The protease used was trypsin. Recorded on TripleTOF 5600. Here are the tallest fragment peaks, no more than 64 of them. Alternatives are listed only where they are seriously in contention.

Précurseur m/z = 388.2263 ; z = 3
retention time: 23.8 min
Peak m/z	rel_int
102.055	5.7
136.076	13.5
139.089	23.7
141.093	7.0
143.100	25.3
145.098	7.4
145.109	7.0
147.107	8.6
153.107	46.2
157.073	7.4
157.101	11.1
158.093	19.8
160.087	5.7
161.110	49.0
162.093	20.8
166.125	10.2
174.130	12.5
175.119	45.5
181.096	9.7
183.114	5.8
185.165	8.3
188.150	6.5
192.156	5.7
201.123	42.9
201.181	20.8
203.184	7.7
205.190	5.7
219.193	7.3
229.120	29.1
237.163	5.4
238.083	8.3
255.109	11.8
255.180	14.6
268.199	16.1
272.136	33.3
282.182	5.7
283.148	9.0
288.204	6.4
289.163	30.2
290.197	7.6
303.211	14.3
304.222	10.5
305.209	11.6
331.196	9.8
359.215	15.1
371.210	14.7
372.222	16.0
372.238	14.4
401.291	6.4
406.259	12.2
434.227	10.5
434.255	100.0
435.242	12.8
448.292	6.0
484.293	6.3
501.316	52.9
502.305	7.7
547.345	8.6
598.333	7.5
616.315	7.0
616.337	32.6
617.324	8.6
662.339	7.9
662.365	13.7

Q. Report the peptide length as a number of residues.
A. A total of 7 residues.

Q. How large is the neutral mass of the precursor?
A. The m/z less the proton mass (1.00728), all multiplied by 3, is 1161.657 Da.

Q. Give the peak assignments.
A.
102.055  imm. E
158.093  y1-NH3
175.119  y1
272.136  y2-NH3
289.163  y2
371.210  y3-NH3
406.259  a1
434.255  b1
484.293  y4-NH3
501.316  y4
547.345  b2
598.333  y5-H2O
616.337  y5
662.365  b3

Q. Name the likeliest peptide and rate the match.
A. [+304.2054]-EIDLVNR (confidence 95%)